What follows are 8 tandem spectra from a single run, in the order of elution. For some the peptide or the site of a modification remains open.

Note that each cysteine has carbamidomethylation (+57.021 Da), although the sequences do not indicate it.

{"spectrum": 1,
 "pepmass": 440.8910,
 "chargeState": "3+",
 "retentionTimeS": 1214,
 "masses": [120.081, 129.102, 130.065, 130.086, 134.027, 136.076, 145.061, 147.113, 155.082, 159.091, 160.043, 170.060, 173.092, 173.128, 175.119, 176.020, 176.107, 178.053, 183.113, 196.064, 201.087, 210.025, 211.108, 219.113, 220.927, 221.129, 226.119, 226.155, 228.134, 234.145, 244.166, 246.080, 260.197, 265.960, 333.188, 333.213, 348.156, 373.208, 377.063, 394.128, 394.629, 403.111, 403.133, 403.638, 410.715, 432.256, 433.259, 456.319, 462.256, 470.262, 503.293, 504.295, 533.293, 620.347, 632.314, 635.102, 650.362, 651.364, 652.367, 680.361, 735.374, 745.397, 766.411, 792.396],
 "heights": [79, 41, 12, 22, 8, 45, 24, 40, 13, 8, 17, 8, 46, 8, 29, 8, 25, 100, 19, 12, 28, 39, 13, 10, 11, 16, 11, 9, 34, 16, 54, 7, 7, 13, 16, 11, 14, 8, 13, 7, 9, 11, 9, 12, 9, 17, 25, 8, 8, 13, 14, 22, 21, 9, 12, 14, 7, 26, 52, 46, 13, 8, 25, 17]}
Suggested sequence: FTPQEAYSHLK (prob. 0.50); something else (prob. 0.50)
Ion assignments: 120.081 (imm F), 129.102 (y1-H2O), 130.086 (y1-NH3), 136.076 (imm Y), 147.113 (y1), 221.129 (a2), 260.197 (y2)

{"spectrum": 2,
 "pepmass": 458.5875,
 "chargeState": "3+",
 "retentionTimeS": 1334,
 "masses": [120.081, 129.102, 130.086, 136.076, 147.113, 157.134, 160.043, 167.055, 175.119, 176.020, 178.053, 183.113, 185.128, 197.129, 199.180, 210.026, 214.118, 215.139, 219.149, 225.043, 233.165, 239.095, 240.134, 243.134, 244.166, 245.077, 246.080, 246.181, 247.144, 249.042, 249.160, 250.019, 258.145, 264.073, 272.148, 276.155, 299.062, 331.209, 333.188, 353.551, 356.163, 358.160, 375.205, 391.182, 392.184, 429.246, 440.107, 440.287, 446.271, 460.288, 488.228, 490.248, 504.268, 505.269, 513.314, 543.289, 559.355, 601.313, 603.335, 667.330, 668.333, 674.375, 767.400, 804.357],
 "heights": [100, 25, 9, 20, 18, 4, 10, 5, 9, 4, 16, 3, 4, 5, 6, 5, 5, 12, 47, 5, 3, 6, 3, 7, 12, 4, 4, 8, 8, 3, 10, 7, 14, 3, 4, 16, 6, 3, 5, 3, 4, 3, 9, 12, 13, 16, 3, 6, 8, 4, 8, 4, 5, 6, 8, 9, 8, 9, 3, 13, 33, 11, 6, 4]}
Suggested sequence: KQCALVALEDVK (prob. 0.99)
Matched intensity: 31%
Ion assignments: 120.081 (b2-H2O²⁺), 129.102 (y1-H2O), 130.086 (y1-NH3), 147.113 (y1), 240.134 (b2-NH3), 246.181 (y2), 358.160 (internal LED), 488.228 (b4), 490.248 (y4), 601.313 (b5), 603.335 (y5), 674.375 (y6)

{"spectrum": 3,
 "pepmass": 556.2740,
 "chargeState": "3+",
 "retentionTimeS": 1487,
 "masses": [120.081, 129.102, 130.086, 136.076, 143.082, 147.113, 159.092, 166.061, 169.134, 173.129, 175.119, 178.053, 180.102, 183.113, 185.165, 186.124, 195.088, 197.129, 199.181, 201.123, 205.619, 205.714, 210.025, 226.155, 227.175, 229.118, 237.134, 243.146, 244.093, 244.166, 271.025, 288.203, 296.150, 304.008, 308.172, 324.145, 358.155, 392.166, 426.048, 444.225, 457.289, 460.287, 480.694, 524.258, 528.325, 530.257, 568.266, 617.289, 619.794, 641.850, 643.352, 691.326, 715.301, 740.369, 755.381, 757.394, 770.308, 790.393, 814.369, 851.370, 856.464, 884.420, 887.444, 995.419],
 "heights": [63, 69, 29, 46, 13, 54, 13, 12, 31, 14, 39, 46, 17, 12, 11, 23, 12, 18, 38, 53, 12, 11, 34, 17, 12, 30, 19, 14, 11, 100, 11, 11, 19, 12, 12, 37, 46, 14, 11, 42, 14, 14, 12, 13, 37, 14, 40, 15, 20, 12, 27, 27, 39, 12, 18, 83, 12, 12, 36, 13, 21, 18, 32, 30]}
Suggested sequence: VESLPGAHGTDFPDPK (prob. 0.70); something else (prob. 0.30)
Ion assignments: 120.081 (imm F), 129.102 (y1-H2O), 130.086 (y1-NH3), 147.113 (y1), 180.102 (y3²⁺), 201.123 (a2), 226.155 (y2-H2O), 229.118 (b2), 244.166 (y2), 619.794 (y12²⁺)

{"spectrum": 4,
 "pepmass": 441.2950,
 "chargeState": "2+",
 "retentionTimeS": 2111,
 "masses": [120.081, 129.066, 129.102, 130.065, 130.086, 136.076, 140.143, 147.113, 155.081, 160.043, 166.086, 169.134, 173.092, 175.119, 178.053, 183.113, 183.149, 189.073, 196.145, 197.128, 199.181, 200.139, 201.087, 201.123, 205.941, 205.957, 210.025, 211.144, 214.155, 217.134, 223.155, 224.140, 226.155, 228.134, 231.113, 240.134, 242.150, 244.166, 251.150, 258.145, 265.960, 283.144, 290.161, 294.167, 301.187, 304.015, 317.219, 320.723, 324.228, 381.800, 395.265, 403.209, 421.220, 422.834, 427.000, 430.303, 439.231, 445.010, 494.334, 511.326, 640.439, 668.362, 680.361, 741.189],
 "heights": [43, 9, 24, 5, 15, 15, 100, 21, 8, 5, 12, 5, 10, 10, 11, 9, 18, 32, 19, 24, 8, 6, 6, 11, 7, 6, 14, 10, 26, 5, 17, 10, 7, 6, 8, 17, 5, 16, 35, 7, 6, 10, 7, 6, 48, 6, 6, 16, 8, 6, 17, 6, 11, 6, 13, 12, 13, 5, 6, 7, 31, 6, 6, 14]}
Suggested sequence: QLPILAVK (prob. 0.95)
Matched intensity: 19%
Ion assignments: 129.102 (y1-H2O), 130.086 (y1-NH3), 147.113 (y1), 214.155 (a2), 224.140 (b2-H2O), 242.150 (b2), 317.219 (y3), 320.723 (y6²⁺), 430.303 (y4), 640.439 (y6)

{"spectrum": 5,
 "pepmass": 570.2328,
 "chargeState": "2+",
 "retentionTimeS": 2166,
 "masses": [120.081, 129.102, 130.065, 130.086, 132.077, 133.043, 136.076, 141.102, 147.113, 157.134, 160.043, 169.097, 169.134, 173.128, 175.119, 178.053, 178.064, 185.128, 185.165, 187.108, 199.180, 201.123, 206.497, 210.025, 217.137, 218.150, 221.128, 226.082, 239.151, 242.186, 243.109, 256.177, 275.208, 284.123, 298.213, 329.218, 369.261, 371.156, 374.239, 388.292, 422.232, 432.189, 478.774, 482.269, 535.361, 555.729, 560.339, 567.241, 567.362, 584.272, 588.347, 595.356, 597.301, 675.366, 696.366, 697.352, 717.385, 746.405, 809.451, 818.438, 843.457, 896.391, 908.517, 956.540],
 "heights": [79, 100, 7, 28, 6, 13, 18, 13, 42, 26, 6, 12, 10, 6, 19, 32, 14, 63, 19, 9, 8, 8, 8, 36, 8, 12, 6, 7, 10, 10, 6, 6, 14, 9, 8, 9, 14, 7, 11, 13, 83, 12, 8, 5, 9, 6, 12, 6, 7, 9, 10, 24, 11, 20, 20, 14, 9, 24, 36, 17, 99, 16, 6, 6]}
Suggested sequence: not identified
Seems to contain ions of: LALPADSVNIK (2+, m/z 570.84): 147.113 (y1), 185.128 (b2), 298.213 (b3), 374.239 (y3), 560.339 (y5), 675.366 (y6), 746.405 (y7), 843.457 (y8), 956.540 (y9)

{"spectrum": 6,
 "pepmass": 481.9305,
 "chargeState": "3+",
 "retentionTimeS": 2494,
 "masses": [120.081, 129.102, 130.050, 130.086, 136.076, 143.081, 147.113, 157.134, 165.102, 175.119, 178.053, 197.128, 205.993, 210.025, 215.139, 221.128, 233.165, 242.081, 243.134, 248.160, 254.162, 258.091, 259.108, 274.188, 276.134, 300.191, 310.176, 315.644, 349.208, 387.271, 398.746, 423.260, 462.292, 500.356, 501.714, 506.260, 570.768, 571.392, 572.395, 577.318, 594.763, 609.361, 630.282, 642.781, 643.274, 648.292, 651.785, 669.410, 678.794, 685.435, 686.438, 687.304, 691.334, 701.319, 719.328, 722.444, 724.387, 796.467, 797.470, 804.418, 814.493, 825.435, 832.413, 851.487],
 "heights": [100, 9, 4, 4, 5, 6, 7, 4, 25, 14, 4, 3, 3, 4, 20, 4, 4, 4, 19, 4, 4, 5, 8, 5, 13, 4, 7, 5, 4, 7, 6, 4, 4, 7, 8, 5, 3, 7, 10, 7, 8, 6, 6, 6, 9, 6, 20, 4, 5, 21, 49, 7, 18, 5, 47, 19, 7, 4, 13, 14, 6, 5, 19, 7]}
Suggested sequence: KTEFITFDLTTK (prob. 0.99)
Matched intensity: 24%
Ion assignments: 120.081 (imm F), 129.102 (y1-H2O), 130.086 (y1-NH3), 147.113 (y1), 248.160 (y2), 310.176 (b5²⁺), 349.208 (y3), 462.292 (y4), 506.260 (b4), 577.318 (y5), 724.387 (y6), 825.435 (y7)
Probable second peptide in the scan: FQNALLVR (2+, m/z 480.78): 175.119 (y1), 274.188 (y2), 276.134 (b2), 387.271 (y3), 500.356 (y4), 571.392 (y5), 685.435 (y6)

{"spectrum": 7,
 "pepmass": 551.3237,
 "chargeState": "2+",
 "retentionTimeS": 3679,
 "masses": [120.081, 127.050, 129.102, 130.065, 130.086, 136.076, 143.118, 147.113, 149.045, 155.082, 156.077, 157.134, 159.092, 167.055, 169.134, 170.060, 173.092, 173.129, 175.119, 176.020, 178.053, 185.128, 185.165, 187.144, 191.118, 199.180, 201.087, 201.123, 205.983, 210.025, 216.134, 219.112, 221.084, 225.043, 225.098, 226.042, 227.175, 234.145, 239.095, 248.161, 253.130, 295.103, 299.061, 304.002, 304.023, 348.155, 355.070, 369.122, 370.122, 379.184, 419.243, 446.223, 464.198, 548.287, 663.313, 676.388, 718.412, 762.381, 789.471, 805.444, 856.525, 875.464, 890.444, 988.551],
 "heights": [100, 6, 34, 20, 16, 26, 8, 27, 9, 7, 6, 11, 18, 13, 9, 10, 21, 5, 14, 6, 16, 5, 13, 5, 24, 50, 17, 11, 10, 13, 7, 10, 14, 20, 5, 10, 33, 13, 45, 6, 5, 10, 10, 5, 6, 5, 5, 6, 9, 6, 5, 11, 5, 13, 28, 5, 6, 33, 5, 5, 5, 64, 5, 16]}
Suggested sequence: LIIVASQAMR (prob. 0.65); something else (prob. 0.35)
Ion assignments: 175.119 (y1), 199.180 (a2), 227.175 (b2), 663.313 (y6), 762.381 (y7), 875.464 (y8), 988.551 (y9)

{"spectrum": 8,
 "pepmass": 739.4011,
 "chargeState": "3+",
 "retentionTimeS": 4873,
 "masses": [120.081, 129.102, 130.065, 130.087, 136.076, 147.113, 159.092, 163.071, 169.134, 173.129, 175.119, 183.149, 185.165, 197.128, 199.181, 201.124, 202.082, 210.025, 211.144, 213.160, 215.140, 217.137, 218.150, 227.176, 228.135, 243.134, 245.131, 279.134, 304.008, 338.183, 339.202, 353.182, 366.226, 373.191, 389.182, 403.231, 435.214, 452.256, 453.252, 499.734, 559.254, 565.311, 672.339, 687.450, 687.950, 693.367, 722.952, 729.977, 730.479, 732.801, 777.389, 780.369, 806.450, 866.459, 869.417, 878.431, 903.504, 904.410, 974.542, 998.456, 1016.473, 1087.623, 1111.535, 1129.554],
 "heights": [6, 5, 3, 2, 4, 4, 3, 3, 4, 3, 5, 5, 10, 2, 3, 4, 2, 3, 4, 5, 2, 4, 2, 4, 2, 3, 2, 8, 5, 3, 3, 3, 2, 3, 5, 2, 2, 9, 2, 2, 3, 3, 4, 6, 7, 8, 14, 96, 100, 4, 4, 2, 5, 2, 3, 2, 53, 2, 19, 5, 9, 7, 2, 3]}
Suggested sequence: LMQADLGGTEILAPLQNIYR (prob. 0.99)
Matched intensity: 31%
Ion assignments: 136.076 (imm Y), 175.119 (y1), 217.137 (a2), 228.135 (internal LGG), 245.131 (b2), 338.183 (y2), 339.202 (internal PLQ), 373.191 (b3), 452.256 (y7²⁺), 559.254 (b5), 565.311 (y4), 672.339 (b6), 693.367 (y5), 806.450 (y6), 869.417 (b9-H2O), 903.504 (y7), 974.542 (y8), 998.456 (b10-H2O), 1016.473 (b10), 1087.623 (y9), 1111.535 (b11-H2O), 1129.554 (b11)

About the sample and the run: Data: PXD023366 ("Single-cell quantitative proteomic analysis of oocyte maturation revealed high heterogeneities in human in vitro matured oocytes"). The sample material stems from Homo sapiens. Proteins were subjected to digestion with trypsin. Spectra were recorded on Q Exactive HF using HCD fragmentation.